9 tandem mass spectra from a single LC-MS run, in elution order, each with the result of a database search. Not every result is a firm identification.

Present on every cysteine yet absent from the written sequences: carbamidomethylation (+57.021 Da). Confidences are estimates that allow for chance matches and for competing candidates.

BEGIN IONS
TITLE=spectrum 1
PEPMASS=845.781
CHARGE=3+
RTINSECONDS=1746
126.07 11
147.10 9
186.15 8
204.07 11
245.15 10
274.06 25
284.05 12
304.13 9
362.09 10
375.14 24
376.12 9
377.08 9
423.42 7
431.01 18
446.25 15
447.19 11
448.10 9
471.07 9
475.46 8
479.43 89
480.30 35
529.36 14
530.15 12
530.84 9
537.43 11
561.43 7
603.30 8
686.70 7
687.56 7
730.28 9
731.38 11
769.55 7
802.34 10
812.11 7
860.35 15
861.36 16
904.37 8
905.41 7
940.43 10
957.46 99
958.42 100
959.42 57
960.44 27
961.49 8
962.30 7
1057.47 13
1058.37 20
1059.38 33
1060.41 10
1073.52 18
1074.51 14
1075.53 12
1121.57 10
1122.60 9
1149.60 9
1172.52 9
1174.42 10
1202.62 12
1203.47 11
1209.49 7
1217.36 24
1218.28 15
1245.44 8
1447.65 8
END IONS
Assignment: no confident match

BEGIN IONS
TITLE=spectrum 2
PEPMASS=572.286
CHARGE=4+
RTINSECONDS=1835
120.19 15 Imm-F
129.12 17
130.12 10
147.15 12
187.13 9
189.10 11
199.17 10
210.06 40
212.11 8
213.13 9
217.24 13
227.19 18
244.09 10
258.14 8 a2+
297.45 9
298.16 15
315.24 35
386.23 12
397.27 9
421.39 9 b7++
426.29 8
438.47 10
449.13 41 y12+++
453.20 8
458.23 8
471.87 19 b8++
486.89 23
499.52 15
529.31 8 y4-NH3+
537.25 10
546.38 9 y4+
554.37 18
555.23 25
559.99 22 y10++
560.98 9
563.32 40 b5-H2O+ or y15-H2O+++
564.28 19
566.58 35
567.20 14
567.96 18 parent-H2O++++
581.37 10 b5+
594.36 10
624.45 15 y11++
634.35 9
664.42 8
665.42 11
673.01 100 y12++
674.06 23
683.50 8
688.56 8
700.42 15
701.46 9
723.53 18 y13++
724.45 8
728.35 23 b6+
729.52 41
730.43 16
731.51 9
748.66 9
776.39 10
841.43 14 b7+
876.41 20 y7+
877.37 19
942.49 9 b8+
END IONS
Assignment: ERPPTFLTPEGNASN[Deamidated]KEELR (prob. 0.80); alternatively ERPPTFLTPEGN[Deamidated]ASNKEELR (prob. 0.05)

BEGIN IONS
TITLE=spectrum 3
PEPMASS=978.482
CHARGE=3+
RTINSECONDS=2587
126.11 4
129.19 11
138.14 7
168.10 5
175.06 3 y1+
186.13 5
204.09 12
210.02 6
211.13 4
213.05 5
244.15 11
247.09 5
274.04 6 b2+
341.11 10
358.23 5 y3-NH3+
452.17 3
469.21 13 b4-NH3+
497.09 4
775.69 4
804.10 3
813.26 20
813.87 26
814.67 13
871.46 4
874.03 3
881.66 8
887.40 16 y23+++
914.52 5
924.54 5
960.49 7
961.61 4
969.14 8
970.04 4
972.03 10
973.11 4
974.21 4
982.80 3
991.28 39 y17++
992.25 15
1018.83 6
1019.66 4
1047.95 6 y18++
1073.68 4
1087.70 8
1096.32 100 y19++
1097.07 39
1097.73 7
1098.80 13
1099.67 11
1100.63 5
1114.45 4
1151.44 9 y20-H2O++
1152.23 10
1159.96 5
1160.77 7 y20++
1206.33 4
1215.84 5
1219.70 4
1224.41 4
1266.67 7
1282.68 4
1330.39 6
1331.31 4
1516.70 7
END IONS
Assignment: CLPDQQPIPTETFQVADRHPEVAQ[Deamidated]R (prob. 0.25); alternatively CLPDQQPIPTETFQVADRHPEVAQR selected as M+1 (prob. 0.20); alternatively CLPDQQPIPTETFQ[Deamidated]VADRHPEVAQR (prob. 0.10); alternatively CLPDQ[Deamidated]QPIPTETFQVADRHPEVAQR (prob. 0.05)

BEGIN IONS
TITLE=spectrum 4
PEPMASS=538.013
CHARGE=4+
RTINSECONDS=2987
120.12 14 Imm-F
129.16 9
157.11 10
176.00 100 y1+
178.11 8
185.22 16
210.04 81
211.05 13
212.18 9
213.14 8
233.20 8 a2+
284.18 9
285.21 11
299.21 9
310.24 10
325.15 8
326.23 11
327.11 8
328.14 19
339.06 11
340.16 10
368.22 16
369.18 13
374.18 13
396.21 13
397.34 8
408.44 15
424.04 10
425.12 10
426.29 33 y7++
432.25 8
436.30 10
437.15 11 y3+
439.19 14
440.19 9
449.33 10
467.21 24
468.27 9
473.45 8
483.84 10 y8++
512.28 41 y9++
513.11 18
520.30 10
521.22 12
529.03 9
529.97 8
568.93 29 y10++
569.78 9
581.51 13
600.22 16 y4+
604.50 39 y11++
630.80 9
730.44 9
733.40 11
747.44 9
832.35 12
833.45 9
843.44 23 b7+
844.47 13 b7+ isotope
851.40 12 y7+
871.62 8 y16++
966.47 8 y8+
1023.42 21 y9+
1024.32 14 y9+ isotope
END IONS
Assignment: IFFHLNAVALGDGGHYTCR[Deamidated] (prob. 0.45)

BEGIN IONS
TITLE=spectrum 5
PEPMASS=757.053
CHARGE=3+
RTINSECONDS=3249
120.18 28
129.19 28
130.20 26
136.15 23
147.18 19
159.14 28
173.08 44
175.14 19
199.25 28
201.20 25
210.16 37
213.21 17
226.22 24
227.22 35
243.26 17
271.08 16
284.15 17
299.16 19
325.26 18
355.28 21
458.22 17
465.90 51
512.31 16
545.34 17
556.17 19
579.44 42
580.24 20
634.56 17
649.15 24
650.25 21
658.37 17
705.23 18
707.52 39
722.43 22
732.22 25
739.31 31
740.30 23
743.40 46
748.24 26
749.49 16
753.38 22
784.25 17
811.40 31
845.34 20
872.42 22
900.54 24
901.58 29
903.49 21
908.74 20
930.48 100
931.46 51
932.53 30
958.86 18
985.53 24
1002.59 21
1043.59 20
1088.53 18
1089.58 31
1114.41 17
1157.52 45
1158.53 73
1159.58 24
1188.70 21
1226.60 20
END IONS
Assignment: not identified

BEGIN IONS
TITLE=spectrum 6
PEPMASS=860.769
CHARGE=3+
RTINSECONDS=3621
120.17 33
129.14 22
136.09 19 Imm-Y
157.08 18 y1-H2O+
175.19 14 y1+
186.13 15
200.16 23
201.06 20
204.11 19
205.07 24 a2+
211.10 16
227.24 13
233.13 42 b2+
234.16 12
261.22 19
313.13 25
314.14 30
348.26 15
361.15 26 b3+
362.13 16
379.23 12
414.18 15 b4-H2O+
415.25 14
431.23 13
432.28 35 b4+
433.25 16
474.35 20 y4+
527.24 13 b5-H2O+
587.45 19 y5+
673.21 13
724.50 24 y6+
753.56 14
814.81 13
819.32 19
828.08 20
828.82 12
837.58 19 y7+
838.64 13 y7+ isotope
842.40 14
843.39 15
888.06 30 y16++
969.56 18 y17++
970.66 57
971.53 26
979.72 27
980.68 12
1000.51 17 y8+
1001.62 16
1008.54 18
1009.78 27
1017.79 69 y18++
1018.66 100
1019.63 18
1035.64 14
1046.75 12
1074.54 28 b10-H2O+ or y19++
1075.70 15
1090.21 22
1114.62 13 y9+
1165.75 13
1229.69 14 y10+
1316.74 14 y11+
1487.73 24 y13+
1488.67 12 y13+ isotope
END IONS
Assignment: TMQALPYSTVGNSN[Deamidated]NYLHLSVLR selected as M+1 (prob. 0.90)

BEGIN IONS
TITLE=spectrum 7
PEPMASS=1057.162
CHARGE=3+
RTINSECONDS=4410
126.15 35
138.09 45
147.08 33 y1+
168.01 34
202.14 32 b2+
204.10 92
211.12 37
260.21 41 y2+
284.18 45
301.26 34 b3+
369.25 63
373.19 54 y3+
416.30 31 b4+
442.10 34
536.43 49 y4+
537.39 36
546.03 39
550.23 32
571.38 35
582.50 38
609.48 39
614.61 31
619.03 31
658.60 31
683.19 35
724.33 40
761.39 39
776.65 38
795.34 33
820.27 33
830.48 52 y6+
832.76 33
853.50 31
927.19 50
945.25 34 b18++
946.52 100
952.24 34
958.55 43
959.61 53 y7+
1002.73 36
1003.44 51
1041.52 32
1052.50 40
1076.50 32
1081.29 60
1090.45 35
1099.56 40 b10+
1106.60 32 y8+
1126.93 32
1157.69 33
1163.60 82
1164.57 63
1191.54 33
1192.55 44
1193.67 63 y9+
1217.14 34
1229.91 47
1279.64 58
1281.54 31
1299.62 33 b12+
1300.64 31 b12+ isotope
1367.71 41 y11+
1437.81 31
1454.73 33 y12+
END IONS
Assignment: NSVDELNNNVEAVSQTSSSSFQ[Deamidated]YMYLLK selected as M+1 (prob. 0.85)

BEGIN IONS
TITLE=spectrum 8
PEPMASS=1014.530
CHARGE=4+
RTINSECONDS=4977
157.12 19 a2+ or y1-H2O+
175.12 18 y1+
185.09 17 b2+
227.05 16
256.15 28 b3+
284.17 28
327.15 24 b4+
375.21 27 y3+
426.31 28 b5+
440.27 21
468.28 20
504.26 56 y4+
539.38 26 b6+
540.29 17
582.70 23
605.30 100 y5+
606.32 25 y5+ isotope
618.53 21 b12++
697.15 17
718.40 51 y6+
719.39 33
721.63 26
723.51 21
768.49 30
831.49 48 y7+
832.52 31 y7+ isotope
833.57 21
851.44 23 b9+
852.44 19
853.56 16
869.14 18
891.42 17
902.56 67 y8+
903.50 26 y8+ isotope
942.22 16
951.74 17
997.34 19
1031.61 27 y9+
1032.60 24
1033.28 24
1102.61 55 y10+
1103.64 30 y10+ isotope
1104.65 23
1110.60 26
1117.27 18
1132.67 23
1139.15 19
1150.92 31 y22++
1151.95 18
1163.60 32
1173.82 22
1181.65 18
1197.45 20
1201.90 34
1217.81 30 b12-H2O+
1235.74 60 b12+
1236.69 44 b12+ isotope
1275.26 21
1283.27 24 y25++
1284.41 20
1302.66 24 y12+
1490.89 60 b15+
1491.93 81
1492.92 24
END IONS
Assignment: ALAAVLLQALDRPASPPAPSGSQQ[Deamidated]GPEEEAAEALLTETVR (prob. 0.15); alternatively ALAAVLLQALDRPASPPAPSGSQ[Deamidated]QGPEEEAAEALLTETVR (prob. 0.15)

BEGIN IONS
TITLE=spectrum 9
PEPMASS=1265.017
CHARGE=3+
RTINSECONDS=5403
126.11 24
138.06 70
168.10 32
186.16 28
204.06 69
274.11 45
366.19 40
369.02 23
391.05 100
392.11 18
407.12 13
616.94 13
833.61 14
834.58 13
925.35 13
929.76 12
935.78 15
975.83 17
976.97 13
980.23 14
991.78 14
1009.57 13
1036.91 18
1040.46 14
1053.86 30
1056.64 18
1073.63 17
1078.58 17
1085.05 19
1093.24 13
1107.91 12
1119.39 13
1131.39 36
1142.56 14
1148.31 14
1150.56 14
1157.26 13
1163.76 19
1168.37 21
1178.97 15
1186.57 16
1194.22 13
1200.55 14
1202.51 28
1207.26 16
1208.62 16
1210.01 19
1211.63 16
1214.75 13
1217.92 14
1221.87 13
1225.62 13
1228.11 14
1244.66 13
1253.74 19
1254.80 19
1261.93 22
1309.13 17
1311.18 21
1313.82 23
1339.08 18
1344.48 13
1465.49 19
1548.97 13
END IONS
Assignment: no reliable match

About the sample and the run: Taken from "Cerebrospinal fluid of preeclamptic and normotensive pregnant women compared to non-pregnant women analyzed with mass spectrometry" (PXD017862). Species of origin: Homo sapiens. Experimental condition: material: cerebrospinal fluid. The proteins were cleaved with trypsin. MS instrument: Orbitrap Fusion Lumos | fragmentation: HCD. Fragment masses are of low resolution, good to about 0.5 m/z.